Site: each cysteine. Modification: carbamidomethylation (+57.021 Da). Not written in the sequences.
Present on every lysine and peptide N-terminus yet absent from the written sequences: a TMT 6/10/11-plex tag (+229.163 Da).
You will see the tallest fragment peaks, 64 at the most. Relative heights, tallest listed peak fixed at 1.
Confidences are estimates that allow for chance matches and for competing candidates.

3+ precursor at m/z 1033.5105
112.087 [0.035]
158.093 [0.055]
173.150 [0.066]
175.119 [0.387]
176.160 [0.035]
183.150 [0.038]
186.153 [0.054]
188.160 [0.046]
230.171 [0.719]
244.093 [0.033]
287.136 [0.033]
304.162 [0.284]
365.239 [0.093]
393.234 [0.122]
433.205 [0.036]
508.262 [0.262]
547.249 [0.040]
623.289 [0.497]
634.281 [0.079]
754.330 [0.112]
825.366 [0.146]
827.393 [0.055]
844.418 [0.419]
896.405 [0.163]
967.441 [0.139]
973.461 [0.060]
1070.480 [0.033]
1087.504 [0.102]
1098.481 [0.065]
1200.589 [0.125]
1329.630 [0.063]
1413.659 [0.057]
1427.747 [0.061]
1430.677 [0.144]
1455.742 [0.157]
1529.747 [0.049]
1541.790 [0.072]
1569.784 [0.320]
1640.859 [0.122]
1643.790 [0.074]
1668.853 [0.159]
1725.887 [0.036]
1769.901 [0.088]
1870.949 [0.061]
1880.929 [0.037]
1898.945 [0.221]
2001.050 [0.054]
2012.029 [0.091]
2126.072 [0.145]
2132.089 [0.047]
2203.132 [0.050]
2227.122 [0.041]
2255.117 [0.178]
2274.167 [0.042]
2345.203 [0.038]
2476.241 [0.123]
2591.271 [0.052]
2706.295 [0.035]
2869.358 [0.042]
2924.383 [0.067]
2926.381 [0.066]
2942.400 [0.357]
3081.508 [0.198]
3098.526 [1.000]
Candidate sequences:
- YDDMAAAMKNVTELNEPLSNEER (confident, 99%)
Chemical formula: C125[13C]8H214N32[15N]2O46S2
Monoisotopic mass: 3097.5102 Da
Explained intensity: 88%
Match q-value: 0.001
Source protein: 14-3-3 protein gamma (YWHAG, P61981)
Species: Homo sapiens
Matched peaks: 175.119 y_1, 304.162 y_2, 433.205 y_3, 547.249 y_4, 634.281 y_5, 844.418 y_7, 973.461 y_8, 1087.504 y_9, 1200.589 y_10, 1329.630 y_11, 1430.677 y_12, 1529.747 y_13, 1643.790 y_14, 2001.050 y_15, 2132.089 y_16, 2203.132 y_17, 2274.167 y_18, 2345.203 y_19, 2476.241 y_20, 2591.271 y_21, 2706.295 y_22, 393.234 b_1, 508.262 b_2, 623.289 b_3, 754.330 b_4, 825.366 b_5, 896.405 b_6, 967.441 b_7, 1098.481 b_8, 1455.742 b_9, 1569.784 b_10, 1668.853 b_11, 1769.901 b_12, 1898.945 b_13, 2012.029 b_14, 2126.072 b_15, 2255.117 b_16, 158.093 y_1-NH3, 287.136 y_2-NH3, 827.393 y_7-NH3, 1070.480 y_9-NH3, 1413.659 y_12-NH3, 1880.929 b_13-H2O, 365.239 a_1, 1427.747 a_9, 1541.790 a_10, 1640.859 a_11, 1870.949 a_13, 2227.122 a_16, 3098.526 precursor, 244.093 internal-NE, 112.087 imm. R-NH3, 230.171 cleaved tag

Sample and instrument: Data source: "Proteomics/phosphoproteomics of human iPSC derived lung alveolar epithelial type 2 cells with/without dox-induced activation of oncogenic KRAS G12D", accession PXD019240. The analysed material came from Homo sapiens. Conditions of this sample: strain: iPSC line with NKX2-1 GFP and SFTPC tdTomato reporters; material: iPSC-derived alveolar epithelial type 2 cells; genotype: doxycycline-inducible KRAS G12D in AAVS1; extract: whole proteome; tmt mix: doxycycline vs vehicle. Peptides were generated by digestion with trypsin. Instrument: Q Exactive HF-X. The peak lists were processed by MaxQuant, which moves fragments of known charge to their 1+ m/z.